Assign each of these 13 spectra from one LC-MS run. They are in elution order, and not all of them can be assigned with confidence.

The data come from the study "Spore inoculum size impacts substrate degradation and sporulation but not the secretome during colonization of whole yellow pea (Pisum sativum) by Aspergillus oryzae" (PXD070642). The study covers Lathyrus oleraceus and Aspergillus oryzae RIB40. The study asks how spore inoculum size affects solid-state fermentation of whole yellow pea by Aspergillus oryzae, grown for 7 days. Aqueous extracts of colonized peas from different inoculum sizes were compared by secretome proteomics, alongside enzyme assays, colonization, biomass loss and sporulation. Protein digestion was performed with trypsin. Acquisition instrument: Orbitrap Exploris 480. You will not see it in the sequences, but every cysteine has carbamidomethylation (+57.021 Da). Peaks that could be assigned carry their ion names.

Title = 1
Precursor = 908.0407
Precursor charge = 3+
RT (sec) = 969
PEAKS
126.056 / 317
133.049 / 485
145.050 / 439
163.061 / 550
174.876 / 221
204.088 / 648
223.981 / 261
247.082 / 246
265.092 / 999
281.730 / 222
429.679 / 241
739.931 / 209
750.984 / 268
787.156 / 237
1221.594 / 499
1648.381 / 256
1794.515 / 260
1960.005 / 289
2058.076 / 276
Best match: unassigned

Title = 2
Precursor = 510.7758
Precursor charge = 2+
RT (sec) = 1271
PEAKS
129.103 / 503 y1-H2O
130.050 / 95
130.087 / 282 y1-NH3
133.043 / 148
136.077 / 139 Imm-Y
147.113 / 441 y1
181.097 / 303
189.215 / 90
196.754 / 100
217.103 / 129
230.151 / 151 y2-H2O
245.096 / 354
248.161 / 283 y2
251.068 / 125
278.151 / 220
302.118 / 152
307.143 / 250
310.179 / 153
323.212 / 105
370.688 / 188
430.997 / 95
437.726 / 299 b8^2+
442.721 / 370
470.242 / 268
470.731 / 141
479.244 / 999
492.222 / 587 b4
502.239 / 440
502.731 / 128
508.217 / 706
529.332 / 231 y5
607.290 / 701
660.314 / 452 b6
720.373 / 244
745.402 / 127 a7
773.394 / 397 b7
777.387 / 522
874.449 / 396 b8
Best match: GRYDPAITK (0.75) / other (0.25)
Looks chimeric with: M[+15.9949]PGIVSNCK (2+), giving b2 245.096, b3 302.118, y2 307.143, y4 508.217, y5 607.290, y6 720.373

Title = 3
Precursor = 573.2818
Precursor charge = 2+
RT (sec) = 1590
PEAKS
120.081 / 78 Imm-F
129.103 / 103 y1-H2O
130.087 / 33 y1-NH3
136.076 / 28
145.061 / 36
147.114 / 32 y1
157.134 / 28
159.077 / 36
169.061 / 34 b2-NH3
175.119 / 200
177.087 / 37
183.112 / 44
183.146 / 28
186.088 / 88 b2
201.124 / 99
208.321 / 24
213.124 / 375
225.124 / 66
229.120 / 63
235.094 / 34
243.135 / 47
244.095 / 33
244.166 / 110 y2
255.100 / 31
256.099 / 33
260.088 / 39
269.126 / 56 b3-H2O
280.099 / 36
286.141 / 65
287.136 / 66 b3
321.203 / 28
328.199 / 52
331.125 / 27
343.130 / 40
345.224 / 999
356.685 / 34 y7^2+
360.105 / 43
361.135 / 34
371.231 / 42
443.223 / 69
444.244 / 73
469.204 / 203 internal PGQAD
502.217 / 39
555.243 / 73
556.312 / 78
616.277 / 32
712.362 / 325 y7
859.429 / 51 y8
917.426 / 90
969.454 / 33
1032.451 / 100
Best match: ANTFPGQADPK (0.75) / other (0.25)

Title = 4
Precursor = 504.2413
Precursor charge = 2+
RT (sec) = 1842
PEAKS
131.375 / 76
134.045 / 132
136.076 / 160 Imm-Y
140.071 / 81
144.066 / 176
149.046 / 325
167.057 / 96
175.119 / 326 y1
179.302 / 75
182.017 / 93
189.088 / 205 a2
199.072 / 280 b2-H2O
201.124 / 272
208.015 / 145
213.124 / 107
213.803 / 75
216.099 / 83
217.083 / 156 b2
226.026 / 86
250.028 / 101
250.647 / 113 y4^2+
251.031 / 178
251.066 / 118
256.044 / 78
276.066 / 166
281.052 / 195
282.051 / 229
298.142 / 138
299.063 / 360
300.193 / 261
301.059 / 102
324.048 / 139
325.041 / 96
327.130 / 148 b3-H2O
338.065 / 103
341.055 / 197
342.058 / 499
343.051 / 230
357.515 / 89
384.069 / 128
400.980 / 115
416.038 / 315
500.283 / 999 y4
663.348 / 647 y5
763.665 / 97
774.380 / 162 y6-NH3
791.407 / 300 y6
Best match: DTQYPLDR (0.80) / other (0.20)

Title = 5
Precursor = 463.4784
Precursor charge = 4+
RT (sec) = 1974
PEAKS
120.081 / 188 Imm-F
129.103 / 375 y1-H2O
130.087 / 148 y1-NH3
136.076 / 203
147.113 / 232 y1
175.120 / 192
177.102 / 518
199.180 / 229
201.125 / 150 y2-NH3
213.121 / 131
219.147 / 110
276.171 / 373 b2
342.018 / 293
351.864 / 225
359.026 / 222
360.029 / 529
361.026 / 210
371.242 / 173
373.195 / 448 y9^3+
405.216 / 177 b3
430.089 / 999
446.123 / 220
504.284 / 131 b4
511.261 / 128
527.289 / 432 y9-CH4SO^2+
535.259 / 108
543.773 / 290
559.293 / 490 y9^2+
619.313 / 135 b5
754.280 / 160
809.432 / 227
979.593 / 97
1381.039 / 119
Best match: KFEVDDPM[+15.9949]REELQAK (0.90)
Molecular formula: C79H127N21O28S; Precursor mass error: -1.9 ppm; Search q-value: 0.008

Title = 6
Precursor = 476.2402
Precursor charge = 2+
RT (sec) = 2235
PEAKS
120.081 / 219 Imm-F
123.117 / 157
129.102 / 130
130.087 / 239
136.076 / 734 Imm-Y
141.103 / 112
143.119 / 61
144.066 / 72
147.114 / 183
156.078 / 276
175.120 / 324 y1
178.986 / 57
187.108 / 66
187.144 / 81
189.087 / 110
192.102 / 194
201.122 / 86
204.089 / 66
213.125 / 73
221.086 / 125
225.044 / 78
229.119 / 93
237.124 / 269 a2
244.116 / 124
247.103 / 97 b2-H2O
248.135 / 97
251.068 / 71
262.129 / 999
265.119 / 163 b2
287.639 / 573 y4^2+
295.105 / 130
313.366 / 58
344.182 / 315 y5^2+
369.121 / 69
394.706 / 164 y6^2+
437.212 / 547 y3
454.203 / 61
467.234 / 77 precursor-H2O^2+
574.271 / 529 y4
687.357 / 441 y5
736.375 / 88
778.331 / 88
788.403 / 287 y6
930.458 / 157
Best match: YTLHFDR (0.85) / other (0.15)
Molecular formula: C44H62N12O12; Precursor mass error: +5.1 ppm; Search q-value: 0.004

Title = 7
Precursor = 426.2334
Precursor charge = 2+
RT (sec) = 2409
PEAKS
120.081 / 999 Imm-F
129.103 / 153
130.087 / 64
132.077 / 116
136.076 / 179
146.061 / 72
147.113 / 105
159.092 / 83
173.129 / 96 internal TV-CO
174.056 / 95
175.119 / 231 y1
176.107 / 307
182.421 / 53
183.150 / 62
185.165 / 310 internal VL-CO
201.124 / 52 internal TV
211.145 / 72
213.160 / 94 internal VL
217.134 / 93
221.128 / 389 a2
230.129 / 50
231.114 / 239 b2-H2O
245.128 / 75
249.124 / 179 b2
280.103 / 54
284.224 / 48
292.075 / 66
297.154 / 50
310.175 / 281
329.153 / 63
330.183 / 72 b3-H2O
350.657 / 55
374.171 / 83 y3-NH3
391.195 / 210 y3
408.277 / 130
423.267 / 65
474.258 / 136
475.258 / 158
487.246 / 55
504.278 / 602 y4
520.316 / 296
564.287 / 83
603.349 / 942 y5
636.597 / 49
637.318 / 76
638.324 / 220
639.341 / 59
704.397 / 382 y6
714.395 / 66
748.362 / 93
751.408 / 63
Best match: FTVLTDR (0.90)
Molecular formula: C38H62N10O12; Precursor mass error: -3.1 ppm; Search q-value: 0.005

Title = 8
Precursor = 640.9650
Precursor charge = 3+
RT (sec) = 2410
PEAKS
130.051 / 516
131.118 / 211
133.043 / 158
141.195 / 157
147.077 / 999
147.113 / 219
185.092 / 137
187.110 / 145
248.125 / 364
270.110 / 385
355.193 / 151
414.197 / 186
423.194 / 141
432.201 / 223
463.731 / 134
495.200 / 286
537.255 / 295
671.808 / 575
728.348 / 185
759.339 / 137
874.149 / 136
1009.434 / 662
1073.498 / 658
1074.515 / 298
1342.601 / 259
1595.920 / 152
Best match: unknown

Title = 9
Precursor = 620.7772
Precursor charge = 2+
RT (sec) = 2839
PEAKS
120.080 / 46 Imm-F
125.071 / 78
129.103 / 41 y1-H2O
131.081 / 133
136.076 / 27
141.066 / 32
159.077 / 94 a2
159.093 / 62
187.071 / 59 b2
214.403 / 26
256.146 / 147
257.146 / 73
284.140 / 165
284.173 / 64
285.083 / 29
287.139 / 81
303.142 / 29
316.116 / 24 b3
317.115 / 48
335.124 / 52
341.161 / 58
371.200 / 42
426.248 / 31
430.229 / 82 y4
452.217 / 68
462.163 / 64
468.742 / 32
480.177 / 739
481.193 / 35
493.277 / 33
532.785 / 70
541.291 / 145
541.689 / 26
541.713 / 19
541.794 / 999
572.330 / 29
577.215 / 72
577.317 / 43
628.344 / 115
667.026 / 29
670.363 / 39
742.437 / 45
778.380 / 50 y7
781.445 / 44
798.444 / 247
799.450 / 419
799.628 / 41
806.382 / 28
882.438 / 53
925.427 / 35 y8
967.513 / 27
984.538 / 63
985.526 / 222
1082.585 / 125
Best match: GEEFSFNPEGK (0.60) / other (0.40)

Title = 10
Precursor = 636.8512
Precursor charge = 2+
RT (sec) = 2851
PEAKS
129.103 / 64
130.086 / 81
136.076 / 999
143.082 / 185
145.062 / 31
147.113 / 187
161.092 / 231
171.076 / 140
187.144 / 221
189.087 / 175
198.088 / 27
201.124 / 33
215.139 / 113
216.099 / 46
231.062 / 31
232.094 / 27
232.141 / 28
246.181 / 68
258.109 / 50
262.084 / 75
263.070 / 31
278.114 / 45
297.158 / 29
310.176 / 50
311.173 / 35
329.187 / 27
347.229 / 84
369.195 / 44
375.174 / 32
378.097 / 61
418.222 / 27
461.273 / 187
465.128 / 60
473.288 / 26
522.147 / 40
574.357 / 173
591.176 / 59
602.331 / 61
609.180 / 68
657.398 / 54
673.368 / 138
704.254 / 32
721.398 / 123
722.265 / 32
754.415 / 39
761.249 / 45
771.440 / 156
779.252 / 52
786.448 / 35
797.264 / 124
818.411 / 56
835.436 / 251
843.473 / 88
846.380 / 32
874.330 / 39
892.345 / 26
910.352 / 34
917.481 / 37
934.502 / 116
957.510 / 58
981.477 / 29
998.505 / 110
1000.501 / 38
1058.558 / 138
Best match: no confident match

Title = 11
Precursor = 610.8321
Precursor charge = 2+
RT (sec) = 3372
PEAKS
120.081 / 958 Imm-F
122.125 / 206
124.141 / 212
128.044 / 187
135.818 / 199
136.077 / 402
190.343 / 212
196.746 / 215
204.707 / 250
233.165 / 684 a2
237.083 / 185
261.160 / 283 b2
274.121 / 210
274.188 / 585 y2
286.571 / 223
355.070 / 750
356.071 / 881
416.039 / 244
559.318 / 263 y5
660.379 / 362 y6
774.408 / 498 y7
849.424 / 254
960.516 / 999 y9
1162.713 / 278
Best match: FLSVNTGLDVR (0.90)
Molecular formula: C54H89N15O17; Precursor mass error: -5.3 ppm; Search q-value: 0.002

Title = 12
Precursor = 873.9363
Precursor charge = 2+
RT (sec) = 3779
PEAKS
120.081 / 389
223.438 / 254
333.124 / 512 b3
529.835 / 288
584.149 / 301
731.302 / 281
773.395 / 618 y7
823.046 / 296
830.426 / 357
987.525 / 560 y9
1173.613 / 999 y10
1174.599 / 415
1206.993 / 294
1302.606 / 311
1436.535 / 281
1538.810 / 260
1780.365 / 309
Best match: CTALQWLTPAQTSNR (0.85) / other (0.15)
Molecular formula: C74H119N23O24S; Precursor mass error: +3.5 ppm; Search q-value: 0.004

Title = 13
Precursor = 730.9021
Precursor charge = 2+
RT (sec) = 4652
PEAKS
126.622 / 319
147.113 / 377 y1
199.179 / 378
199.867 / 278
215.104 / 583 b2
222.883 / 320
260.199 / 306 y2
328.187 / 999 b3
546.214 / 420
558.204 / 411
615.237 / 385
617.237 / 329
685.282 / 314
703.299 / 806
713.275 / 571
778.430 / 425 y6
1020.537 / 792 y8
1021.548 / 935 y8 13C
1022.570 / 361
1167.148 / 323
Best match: VDLLNQEIEFLK (0.95)
Molecular formula: C67H109N15O21; Precursor mass error: -1.8 ppm; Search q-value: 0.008